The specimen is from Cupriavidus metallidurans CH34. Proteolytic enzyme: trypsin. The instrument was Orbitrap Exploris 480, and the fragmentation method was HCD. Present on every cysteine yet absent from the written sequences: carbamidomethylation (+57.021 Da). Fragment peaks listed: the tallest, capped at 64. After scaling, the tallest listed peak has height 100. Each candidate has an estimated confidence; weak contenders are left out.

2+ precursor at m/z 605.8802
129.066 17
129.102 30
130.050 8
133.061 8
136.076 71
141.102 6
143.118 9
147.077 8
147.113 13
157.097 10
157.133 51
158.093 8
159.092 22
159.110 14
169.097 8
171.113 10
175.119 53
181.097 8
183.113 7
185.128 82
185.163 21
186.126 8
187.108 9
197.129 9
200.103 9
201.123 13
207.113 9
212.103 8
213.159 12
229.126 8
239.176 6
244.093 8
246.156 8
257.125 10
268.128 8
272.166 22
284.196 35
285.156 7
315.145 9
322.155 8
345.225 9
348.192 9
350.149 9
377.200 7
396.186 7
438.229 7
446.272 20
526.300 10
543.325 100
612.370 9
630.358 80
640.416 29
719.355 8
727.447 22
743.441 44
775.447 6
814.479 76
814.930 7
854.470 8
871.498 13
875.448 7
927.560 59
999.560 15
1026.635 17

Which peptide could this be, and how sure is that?
ALVLSSPALALR
ID confidence: very strong, 99%
Alternative assignments: none found

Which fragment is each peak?
y1 = 175.119, y6 = 640.416, y7 = 727.447, y8 = 814.479, y9 = 927.560, y10 = 1026.635, b2 = 185.128, b3 = 284.196, y1-17 = 158.093, a2 = 157.133
Apparently also in the isolation window: LAYWQGVGAQLSPTVAR (3+, m/z 606.33): y2 = 246.156, y3 = 345.225, b3 = 348.192, y4 = 446.272, y5 = 543.325, y6 = 630.358, b6 = 719.355, y7 = 743.441, y8 = 871.498, y10 = 999.560